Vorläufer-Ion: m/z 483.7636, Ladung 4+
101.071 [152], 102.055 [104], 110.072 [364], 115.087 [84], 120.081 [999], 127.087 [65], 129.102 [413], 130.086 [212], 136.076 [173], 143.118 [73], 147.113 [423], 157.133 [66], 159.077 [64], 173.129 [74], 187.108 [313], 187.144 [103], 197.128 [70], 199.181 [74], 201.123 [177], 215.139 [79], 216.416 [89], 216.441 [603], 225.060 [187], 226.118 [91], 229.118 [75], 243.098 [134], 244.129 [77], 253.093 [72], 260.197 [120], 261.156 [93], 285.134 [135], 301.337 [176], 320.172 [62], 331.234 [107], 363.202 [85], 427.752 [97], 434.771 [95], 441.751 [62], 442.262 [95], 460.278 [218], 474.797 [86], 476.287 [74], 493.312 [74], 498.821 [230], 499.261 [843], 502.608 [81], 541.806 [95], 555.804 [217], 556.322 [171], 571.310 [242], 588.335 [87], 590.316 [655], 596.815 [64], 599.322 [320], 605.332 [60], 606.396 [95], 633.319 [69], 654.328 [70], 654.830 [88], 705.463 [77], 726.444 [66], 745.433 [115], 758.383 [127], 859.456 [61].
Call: FRLLSQHDISFQEALK
How sure: 0.99
Modifications: none
Intensity explained: 57%
Cleavages seen: 10 of 15
Source protein: 2',5'-phosphodiesterase 12 (Pde12, Q3TIU4)
Neutral mass: 1931.025 Da
Order taken from the database: F1-Q6
Fragment ions:
imm(F)	120.081
b8^2	499.261
b10-H2O^2	590.316
y1	147.113
y1-H2O	129.102
imm(H)	110.072
b10^2	599.322
y5-NH3	571.310
y4	460.278
b9^2	555.804
y1-NH3	130.086
internal-LS	201.123
imm(Q)	101.071
y2	260.197
b6	745.433
y3	331.234
imm(E)	102.055
y4-H2O	442.262
y5	588.335
internal-DI	229.118
internal-LS-CO	173.129
internal-HD	253.093
b7^2	441.751

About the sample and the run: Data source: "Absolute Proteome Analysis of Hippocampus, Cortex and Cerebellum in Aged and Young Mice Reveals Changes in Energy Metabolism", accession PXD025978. The sample was obtained from Mus musculus. Recorded for this sample: strain: C57BL/10J; extract: SDS lysate, MED FASP LysC and trypsin digest. Digestion of the proteins employed trypsin. For these measurements the instrument was Q Exactive HF and fragmentation was done by HCD.